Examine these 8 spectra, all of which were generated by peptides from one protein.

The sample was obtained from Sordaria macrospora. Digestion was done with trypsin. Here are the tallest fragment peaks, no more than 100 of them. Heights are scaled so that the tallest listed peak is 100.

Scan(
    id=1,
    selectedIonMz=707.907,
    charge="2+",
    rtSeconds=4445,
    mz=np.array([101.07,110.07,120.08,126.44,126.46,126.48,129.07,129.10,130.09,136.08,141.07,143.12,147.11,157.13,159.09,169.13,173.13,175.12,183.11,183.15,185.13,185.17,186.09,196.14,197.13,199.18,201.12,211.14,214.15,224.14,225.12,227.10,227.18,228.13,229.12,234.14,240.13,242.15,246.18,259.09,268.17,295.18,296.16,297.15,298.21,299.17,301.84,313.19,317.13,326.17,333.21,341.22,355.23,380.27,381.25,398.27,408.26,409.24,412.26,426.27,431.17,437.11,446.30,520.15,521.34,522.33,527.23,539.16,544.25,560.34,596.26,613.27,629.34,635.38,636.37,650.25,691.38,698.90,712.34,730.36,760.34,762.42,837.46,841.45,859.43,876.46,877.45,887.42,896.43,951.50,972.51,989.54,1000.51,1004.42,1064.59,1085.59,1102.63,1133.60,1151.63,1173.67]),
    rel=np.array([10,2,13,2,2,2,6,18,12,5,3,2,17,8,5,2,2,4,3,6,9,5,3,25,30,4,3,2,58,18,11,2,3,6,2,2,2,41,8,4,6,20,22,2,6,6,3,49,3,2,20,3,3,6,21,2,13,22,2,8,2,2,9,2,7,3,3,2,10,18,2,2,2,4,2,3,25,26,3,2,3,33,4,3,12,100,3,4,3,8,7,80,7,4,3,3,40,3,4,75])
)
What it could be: {"QLALLNAMNLSVK": 0.99}
Interpreted peaks: {"y8": 876.46, "y9": 989.54, "y11": 1173.67, "a2": 214.15, "b3": 313.19, "b2": 242.15, "y10": 1102.63, "y7": 762.42, "precursor-H2O++": 698.90, "y6": 691.38, "b4-NH3": 409.24, "b3-NH3": 296.16, "b3-H2O": 295.18, "y3": 333.21, "b2-H2O": 224.14, "y5": 560.34, "y1-H2O": 129.10, "y1": 147.11, "b4-H2O": 408.26, "y8-NH3": 859.43, "y1-NH3": 130.09, "b2-NH3": 225.12, "a1": 101.07, "y4": 446.30, "int LA": 185.13, "y2": 246.18, "int LA-CO": 157.13, "b4": 426.27, "y9-NH3": 972.51, "b5-H2O": 521.34, "int LN": 228.13, "int LNA": 299.17, "int LAL": 298.21, "int LL-CO": 199.18, "b8-H2O": 837.46, "b6-H2O": 635.38, "b11-H2O": 1151.63, "int NAM": 317.13, "b5-NH3": 522.33, "b10-H2O": 1064.59, "int LL": 227.18, "int LLN": 341.22, "int LS": 201.12, "int NA": 186.09, "int LS-H2O": 183.11, "int ALLN": 412.26, "int LS-CO": 173.13, "int NAMN": 431.17, "b6-NH3": 636.37, "a4": 398.27}

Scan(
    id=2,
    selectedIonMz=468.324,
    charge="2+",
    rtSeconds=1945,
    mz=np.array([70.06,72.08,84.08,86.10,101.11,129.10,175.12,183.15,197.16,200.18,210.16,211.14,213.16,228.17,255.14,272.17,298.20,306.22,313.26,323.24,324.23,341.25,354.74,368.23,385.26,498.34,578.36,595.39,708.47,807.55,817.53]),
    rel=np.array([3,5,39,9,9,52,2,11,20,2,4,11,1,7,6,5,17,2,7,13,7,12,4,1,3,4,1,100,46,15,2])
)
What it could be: {"KVLPIIPR": 0.99}
Interpreted peaks: {"y5": 595.39, "y6": 708.47, "K-NH3 immonium": 84.08, "y5++": 298.20, "y7": 807.55, "b3-H2O": 323.24, "b3": 341.25, "b2-NH3": 211.14, "a1": 101.11, "L/I immonium": 86.10, "b3-NH3": 324.23, "b2": 228.17, "a3": 313.26, "y2-NH3": 255.14, "y2": 272.17, "V immonium": 72.08, "y4": 498.34, "b2-H2O": 210.16, "y6++": 354.74, "y3": 385.26, "P immonium": 70.06, "a2": 200.18, "y1": 175.12, "y5-NH3": 578.36, "int VL": 213.16, "y3-NH3": 368.23}

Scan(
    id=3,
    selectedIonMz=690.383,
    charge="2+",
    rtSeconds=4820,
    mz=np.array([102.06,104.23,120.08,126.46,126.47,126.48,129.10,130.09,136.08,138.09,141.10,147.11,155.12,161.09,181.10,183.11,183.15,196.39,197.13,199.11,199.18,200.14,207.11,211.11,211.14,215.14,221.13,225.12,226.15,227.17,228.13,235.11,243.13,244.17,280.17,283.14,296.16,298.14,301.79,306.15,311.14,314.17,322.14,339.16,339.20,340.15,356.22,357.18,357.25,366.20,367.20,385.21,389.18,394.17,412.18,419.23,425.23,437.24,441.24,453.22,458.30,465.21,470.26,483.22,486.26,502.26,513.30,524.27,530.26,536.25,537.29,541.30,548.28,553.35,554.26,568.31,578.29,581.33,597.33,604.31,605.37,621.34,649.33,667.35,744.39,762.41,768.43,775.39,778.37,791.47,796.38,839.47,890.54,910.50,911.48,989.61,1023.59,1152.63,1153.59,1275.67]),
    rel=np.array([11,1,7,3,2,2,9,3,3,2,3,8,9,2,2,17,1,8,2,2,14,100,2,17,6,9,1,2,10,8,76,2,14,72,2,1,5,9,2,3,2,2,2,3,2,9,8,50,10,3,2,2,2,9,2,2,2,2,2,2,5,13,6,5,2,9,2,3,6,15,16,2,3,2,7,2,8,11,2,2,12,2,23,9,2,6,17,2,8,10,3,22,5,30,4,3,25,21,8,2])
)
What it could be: {"NLELAAYFTIPK": 0.99}
Interpreted peaks: {"a2": 200.14, "b2": 228.13, "y2": 244.17, "b3": 357.18, "y8": 910.50, "y9": 1023.59, "y7": 839.47, "y10": 1152.63, "b2-NH3": 211.11, "y6": 768.43, "int LE": 243.13, "y5": 605.37, "E immonium": 102.06, "y3": 357.25, "y2-H2O": 226.15, "int YFT-H2O": 394.17, "y1-H2O": 129.10, "int TI": 215.14, "b3-NH3": 340.15, "y1": 147.11, "int LEL": 356.22, "F immonium": 120.08, "b4": 470.26, "int IP": 211.14, "y4": 458.30, "int AYFT": 483.22, "int ELA-H2O": 296.16, "b5-NH3": 524.27, "int AAY": 306.15, "b3-H2O": 339.16, "Y immonium": 136.08, "y1-NH3": 130.09, "int TI-H2O": 197.13, "int YFT": 412.18, "int ELAA": 385.21, "int YF": 311.14, "b7": 775.39, "b5": 541.30, "a5": 513.30, "int ELA": 314.17, "int AY-CO": 207.11, "y10-NH3++": 568.31, "int LE-H2O": 225.12, "int AY": 235.11, "int LAAY": 419.23, "int YF-CO": 283.14, "int IP-CO": 183.15}

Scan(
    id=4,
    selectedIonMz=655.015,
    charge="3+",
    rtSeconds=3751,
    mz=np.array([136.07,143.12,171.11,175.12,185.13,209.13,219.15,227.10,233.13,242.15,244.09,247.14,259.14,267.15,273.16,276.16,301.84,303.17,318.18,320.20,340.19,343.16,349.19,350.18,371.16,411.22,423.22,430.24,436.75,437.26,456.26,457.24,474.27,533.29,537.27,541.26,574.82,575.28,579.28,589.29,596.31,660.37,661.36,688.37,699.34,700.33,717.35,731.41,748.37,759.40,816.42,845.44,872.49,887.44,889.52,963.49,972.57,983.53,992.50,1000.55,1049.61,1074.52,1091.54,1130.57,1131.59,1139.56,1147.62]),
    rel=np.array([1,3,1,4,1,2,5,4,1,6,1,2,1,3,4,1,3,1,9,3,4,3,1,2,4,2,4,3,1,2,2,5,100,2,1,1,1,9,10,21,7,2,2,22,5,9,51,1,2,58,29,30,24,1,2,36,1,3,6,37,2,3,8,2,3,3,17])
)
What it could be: {"KGYPEIALQFVQDPTTR": 0.99}
Interpreted peaks: {"y4": 474.27, "b7": 759.40, "y6": 717.35, "b9": 1000.55, "y8": 963.49, "y7": 816.42, "b8": 872.49, "b6": 688.37, "y5": 589.29, "b10": 1147.62, "y6-NH3": 700.33, "b5": 575.28, "y9": 1091.54, "int LQ": 242.15, "int FV-CO": 219.15, "y6-H2O": 699.34, "y4-NH3": 457.24, "int PE": 227.10, "y1": 175.12, "int PEI": 340.19, "int VQD": 343.16, "y9-NH3": 1074.52, "a6": 660.37, "int PEIA": 411.22, "y4-H2O": 456.26, "y6-H2O++": 350.18, "int FV": 247.14, "Y immonium": 136.07, "b8++": 436.75, "b3": 349.19, "a7": 731.41, "int IA": 185.13, "y9-H2O++": 537.27, "y2": 276.16, "y2-NH3": 259.14, "int QD": 244.09}

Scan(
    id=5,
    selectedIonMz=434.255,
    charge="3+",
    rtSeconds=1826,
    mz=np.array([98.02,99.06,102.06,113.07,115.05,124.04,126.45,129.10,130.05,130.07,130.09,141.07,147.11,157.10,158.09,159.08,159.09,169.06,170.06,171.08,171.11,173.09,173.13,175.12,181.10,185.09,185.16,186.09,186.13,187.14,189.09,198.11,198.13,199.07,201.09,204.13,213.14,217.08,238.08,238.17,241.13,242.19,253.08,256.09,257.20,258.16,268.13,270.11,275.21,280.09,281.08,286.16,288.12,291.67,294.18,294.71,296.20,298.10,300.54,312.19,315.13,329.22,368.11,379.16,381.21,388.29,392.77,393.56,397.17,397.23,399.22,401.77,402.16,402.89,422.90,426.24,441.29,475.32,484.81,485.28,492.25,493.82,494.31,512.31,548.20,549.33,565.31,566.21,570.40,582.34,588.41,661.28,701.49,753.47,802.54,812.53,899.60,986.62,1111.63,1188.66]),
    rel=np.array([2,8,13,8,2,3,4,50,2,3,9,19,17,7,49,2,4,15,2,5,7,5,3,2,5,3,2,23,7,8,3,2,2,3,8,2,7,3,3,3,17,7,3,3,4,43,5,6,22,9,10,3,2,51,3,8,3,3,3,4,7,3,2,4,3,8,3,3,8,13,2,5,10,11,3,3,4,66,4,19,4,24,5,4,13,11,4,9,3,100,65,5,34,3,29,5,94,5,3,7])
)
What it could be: {"NAESPTLLSLKK": 0.99}
Interpreted peaks: {"y8": 899.60, "y4": 475.32, "y5": 588.41, "y1-H2O": 129.10, "a2": 158.09, "y6": 701.49, "y7": 802.54, "y9++": 493.82, "b2": 186.09, "y2": 275.21, "y1": 147.11, "b2-NH3": 169.06, "E immonium": 102.06, "y10-H2O++": 549.33, "b4": 402.16, "y1-NH3": 130.09, "y5++": 294.71, "y3": 388.29, "int AE": 201.09, "int LK": 242.19, "int SP-CO": 157.10, "b3": 315.13, "int AES-H2O": 270.11, "y9": 986.62, "int AE-CO": 173.09, "y7++": 401.77, "y9-H2O++": 484.81, "y2-H2O": 257.20, "int PTL": 312.19, "int PTLLS": 512.31, "y8-H2O++": 441.29, "int SP": 185.09, "int ES-CO": 189.09, "y7-H2O++": 392.77, "int ES-H2O": 199.07, "b3-NH3": 298.10, "y4++": 238.17, "int ES": 217.08, "int SLK": 329.22, "int PTL-H2O": 294.18, "y5-H2O": 570.40, "int SPTL": 399.22, "int AES": 288.12}

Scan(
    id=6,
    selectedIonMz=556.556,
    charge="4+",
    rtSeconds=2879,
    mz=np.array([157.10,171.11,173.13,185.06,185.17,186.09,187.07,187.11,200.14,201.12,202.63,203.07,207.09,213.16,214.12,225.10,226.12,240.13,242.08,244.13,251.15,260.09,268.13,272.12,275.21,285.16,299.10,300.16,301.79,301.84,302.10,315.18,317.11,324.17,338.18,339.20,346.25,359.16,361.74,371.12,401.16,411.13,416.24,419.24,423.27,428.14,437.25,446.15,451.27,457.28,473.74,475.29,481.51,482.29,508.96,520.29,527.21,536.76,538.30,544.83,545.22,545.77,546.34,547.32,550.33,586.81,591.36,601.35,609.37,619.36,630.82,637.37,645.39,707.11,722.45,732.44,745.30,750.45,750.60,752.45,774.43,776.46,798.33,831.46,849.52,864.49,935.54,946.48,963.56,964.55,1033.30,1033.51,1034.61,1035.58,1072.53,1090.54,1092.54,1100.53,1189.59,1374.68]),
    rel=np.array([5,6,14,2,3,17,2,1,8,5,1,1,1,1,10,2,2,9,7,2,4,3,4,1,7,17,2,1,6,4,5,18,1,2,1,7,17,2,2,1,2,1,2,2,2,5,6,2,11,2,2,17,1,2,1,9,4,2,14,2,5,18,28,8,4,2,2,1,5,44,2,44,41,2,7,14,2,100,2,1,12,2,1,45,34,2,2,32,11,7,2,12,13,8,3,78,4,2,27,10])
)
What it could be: {"SILHSVLVNAVGSDGEVAEAKK": 0.99}
Interpreted peaks: {"b7": 750.45, "y11": 1090.54, "y8": 831.46, "b6": 637.37, "b6-H2O": 619.36, "y6": 645.39, "b8": 849.52, "y9": 946.48, "y12": 1189.59, "y11++": 545.77, "y3": 346.25, "int NA": 186.09, "int VNA": 285.16, "y4": 475.29, "a2": 173.13, "b7-H2O": 732.44, "b5": 538.30, "b10": 1034.61, "y10": 1033.51, "y7": 774.43, "b4": 451.27, "b9": 963.56, "int VN": 214.12, "y14": 1374.68, "b5-H2O": 520.29, "int AK": 200.14, "a7": 722.45, "int GSD-H2O": 242.08, "y2": 275.21, "int AV": 171.11, "int LHSV": 437.25, "int VG": 157.10, "int DGE": 302.10, "a6": 609.37, "b2": 201.12, "int LH": 251.15, "int VL-CO": 185.17, "y11-H2O": 1072.53, "int GSD": 260.09, "int VGSD": 359.16, "y9++": 473.74, "b9++": 482.29, "int GE": 187.07, "y13++": 630.82, "y11-H2O++": 536.76, "int VGS-H2O": 226.12, "y4-H2O": 457.28, "int HSV": 324.17, "int VGS": 244.13, "int HS": 225.10, "y8++": 416.24, "int SD-H2O": 185.06, "int VL": 213.16, "int LHS": 338.18, "int EVA": 300.16, "int SD": 203.07, "int SV": 187.11, "int GSDG": 317.11, "int HS-H2O": 207.09, "int AEA": 272.12}

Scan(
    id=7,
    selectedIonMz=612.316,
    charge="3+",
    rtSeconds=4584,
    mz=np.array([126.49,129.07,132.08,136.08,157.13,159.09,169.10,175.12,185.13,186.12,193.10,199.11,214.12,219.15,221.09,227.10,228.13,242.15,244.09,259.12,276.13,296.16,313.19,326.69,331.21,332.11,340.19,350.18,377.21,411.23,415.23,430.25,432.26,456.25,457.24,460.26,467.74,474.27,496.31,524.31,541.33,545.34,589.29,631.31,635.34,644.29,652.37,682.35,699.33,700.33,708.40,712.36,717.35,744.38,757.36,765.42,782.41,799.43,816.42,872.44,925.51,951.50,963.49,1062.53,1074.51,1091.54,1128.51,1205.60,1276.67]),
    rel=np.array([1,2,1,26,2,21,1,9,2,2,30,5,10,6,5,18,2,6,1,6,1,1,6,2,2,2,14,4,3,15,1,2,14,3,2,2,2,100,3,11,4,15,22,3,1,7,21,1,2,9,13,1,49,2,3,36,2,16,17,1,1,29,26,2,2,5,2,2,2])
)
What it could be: {"GYPEIALQFVQDPTTR": 0.99}
Interpreted peaks: {"y4": 474.27, "y6": 717.35, "a2": 193.10, "Y immonium": 136.08, "y8": 963.49, "y5": 589.29, "int PEIALQ": 652.37, "int PE": 227.10, "y7": 816.42, "int PEIA": 411.23, "int PEI": 340.19, "int PEIAL": 524.31, "y1": 175.12, "y6-NH3": 700.33, "int LQ": 242.15, "y9": 1091.54, "b2": 221.09, "int PT": 199.11, "y6-H2O++": 350.18, "y4-H2O": 456.25, "y3": 377.21, "b6": 631.31, "y9-NH3": 1074.51, "int IA-CO": 157.13, "int ALQF": 460.26, "y6-H2O": 699.33, "int VQ": 228.13, "int IA": 185.13, "y4-NH3": 457.24, "b7": 744.38, "int QF": 276.13, "int QD": 244.09}
Likely also present: VNVDTDLQWGYLTGVR [z=3] - b2 214.12, b3 313.19, y3 331.21, y4 432.26, y5 545.34, b6 644.29, y6 708.40, y7 765.42, y8 951.50

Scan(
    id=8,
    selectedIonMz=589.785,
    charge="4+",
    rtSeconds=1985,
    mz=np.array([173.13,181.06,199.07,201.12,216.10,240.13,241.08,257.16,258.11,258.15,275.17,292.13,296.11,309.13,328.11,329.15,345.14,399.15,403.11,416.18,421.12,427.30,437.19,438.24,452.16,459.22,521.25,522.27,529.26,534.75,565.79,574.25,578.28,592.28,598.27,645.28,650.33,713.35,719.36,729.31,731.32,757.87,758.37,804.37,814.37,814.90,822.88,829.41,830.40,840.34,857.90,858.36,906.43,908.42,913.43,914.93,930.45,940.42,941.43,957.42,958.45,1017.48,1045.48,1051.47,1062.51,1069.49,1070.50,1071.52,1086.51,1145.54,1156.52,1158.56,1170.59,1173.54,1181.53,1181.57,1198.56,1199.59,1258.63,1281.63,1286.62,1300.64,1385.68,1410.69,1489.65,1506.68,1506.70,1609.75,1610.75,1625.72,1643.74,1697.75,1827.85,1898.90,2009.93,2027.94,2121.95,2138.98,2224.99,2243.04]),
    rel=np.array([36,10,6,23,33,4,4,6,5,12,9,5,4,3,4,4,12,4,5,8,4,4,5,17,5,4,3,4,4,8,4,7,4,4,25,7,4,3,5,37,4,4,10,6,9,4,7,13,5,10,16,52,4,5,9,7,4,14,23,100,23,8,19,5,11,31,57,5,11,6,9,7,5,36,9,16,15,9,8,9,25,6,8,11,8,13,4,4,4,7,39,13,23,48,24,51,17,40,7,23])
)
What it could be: {"LSQEALAHGNHQIVEMC[Carbamidomethyl]YQK": 0.99}
Interpreted peaks: {"y7": 957.42, "y8": 1070.50, "y6": 858.36, "y17": 2027.94, "y16": 1898.90, "y18-NH3": 2138.98, "y13": 1643.74, "y5": 729.31, "a2": 173.13, "int SQ": 216.10, "y18-H2O++": 1069.49, "b12": 1286.62, "y4": 598.27, "y17-H2O": 2009.93, "y19": 2243.04, "y15": 1827.85, "y16-NH3++": 941.43, "b2": 201.12, "y3": 438.24, "y14++": 857.90, "y9": 1198.56, "y14-NH3": 1697.75, "y12": 1506.68, "y2-NH3": 258.15, "int SQE": 345.14, "y6-H2O": 840.34, "y2": 275.17, "y9-NH3": 1181.53, "y12-NH3": 1489.65, "int SQEA": 416.18, "a12": 1258.63, "y13-H2O": 1625.72, "b11": 1158.56, "y2-H2O": 257.16, "int QE": 258.11, "int C[Carbamidomethyl]YQ": 452.16, "int YQ": 292.13, "int EMC[Carbamidomethyl]-H2O": 403.11, "int GNHQ": 437.19, "b5": 529.26, "int EMC[Carbamidomethyl]": 421.12, "int QEA": 329.15, "int HGN": 309.13}

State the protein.
Coatomer subunit alpha (SMACR_03535, A0A8S8ZZB5).

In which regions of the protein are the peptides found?
NAESPTLLSLKK (360-371), KGYPEIALQFVQDPTTR (644-660), GYPEIALQFVQDPTTR (645-660), LSQEALAHGNHQIVEMCYQK (689-708), KVLPIIPR (991-998), SILHSVLVNAVGSDGEVAEAKK (1029-1050), NLELAAYFTIPK (1087-1098), QLALLNAMNLSVK (1105-1117).

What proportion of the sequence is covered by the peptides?
Out of 1223 residues, 104; that is 9%.